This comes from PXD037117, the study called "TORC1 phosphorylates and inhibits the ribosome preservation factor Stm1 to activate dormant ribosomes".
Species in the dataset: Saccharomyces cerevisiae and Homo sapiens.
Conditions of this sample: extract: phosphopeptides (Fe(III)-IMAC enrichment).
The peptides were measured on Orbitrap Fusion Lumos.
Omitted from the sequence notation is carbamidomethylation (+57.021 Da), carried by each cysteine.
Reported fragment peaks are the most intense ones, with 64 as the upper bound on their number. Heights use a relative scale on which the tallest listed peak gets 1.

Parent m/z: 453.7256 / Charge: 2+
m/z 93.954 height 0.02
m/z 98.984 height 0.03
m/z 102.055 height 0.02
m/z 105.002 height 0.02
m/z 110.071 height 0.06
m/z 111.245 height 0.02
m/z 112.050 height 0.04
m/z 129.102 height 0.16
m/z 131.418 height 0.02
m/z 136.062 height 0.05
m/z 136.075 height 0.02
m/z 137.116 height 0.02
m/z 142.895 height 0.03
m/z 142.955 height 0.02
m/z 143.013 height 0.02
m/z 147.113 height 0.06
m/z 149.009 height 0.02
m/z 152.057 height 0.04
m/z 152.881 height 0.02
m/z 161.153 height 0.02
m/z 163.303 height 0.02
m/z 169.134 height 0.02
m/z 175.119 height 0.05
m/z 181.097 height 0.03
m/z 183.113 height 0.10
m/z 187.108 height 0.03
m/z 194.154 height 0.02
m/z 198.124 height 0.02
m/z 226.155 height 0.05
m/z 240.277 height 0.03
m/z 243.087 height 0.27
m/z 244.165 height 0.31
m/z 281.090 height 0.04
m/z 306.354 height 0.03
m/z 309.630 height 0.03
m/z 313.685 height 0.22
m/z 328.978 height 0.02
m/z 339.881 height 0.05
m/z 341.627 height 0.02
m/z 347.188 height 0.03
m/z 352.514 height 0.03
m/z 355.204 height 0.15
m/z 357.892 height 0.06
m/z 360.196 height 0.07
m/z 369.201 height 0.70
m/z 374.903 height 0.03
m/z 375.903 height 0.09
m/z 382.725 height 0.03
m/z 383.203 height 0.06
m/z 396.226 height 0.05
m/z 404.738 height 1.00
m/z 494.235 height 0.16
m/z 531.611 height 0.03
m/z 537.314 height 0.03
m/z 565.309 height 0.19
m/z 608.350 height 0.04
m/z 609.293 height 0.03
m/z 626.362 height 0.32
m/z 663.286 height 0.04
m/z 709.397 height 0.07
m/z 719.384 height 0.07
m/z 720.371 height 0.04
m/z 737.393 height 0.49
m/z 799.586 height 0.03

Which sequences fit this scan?
VT[+79.9663]PREPK
Match probability: 99%

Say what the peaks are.
precursor-H3PO4++ 404.738 | y5 626.362 | y2 244.165 | y5++ 313.685 | b5-H3PO4 565.309 | y1-H2O 129.102 | y3-H2O 355.204 | b2-H3PO4 183.113 | y6-H3PO4 709.397 | PRE internal 383.203 | y1 147.113 | y2-H2O 226.155 | b2 281.090 | y5-H2O 608.350 | b5 663.286 | immonium E 102.055

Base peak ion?
m/z 404.738 is labelled precursor-H3PO4++, which refers to the whole peptide after loss of phosphoric acid.

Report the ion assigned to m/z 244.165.
Ion y2 is the peak at m/z 244.165: the last 2 residues (PK), charge 1+.

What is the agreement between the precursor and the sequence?
That is an error of -0.6 ppm, since the calculated m/z is 453.7259.

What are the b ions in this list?
b2 and b5.